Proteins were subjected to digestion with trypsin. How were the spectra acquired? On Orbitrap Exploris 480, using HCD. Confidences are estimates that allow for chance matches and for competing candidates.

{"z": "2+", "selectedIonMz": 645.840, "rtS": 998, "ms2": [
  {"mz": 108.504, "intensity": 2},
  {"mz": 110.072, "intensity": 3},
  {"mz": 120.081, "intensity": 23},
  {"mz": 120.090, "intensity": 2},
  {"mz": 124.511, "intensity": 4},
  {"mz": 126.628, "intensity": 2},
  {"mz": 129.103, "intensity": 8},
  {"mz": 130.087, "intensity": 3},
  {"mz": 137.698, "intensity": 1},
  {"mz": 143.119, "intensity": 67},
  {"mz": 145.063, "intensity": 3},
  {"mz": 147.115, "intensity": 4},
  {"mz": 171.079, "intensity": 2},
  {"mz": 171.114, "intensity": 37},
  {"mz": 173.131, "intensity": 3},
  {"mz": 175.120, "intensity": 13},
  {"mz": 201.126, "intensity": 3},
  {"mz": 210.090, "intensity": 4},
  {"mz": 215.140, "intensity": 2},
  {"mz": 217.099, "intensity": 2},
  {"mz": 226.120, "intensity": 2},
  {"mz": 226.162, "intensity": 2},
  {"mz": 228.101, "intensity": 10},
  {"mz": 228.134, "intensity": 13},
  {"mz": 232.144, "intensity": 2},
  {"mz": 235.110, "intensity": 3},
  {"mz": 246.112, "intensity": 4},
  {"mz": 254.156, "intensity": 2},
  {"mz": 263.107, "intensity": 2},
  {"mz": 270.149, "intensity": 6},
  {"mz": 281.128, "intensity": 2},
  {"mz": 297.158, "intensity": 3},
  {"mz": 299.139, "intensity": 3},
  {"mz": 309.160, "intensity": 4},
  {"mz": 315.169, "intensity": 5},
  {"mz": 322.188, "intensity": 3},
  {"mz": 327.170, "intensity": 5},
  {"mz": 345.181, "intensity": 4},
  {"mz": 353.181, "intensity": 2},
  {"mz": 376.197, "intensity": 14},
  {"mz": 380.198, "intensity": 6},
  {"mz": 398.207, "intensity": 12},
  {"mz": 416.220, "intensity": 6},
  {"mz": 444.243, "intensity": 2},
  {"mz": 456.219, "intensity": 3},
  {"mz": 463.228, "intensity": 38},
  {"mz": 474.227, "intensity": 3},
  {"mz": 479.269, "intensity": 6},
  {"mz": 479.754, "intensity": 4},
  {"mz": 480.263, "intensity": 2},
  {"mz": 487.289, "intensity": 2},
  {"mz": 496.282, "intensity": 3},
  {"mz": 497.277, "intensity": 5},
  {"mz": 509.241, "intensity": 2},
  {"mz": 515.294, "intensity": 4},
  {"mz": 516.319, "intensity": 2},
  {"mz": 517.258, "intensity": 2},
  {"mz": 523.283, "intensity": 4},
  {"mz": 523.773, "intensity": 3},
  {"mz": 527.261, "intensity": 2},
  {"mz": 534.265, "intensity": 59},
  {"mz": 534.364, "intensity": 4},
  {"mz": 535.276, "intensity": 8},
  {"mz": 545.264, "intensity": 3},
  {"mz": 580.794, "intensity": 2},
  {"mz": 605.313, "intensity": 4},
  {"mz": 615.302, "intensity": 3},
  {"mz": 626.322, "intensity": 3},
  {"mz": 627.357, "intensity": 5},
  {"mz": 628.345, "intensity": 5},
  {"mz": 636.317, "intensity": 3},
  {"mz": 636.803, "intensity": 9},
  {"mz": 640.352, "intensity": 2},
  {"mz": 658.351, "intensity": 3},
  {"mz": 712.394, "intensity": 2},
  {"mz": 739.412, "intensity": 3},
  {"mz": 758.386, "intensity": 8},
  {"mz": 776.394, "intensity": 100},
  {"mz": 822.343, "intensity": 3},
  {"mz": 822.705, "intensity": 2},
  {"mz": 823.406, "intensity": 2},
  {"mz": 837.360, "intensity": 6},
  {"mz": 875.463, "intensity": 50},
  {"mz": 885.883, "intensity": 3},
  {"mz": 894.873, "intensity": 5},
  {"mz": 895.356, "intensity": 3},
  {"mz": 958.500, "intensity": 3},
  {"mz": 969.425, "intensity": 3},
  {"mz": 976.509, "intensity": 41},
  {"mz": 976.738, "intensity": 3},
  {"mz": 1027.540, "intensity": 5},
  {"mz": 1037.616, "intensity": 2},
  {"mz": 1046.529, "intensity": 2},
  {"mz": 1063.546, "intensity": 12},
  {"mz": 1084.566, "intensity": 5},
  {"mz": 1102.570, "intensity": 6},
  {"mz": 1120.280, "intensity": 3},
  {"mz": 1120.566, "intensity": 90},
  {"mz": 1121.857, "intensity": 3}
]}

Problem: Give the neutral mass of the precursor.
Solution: 1289.665 Da, from (m/z − 1.00728) × 2.

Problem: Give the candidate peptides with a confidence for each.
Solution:
- AVGSTVELASGSGR	0.99

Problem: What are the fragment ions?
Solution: 175.120 is y1 | 232.144 is y2 | 376.197 is y4 | 463.228 is y5 | 534.265 is y6 | 776.394 is y8 | 875.463 is y9 | 976.509 is y10 | 1063.546 is y11 | 1120.566 is y12 | 171.114 is b2 | 228.134 is b3 | 315.169 is b4 | 416.220 is b5 | 758.386 is y8-H2O | 958.500 is y10-H2O | 479.754 is y10-H2O^2 | 297.158 is b4-H2O | 398.207 is b5-H2O | 497.277 is b6-H2O | 626.322 is b7-H2O | 143.119 is a2 | 145.063 is GS internal | 173.131 is TV-CO internal | 201.126 is TV internal | 228.101 is GST-H2O internal | 246.112 is GST internal | 345.181 is VGST internal